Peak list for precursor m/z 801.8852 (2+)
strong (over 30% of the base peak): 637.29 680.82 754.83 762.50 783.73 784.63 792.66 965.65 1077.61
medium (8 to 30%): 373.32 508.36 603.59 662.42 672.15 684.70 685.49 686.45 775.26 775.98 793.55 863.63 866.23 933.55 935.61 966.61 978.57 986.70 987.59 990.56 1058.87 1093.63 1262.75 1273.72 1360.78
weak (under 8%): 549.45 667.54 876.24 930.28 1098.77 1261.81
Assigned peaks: y5+ (662.42), y8+ (933.55), y9+ (990.56), y10+ (1077.61), y12+ (1273.72), y12++ (637.29), y13+ (1360.78), y13++ (680.82), y13-H2O++ (672.15), b5-H2O+ (508.36), prec-H2O++ (792.66)
First choice: EISPVSGGDVNEAYR[+10.0083] (high, 99%)
Molecular formula: C61[13C]6H105N15[15N]4O26
Precursor mass error: -0.1 ppm
Explained intensity: 36%
Cleavages seen: 6 of 14
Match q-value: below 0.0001
Species: Staphylococcus aureus
Measured neutral mass: 1601.756 Da

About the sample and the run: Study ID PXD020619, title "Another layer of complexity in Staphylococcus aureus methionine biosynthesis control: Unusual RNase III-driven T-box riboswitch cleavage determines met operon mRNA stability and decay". Organism of origin: Staphylococcus aureus subsp. aureus str. Newman. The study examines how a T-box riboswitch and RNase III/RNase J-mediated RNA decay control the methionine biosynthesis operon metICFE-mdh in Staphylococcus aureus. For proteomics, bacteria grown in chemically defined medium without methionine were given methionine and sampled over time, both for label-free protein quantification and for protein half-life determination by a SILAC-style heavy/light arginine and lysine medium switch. Protease for the digest: trypsin. Fragment masses are of low resolution, good to about 0.5 m/z.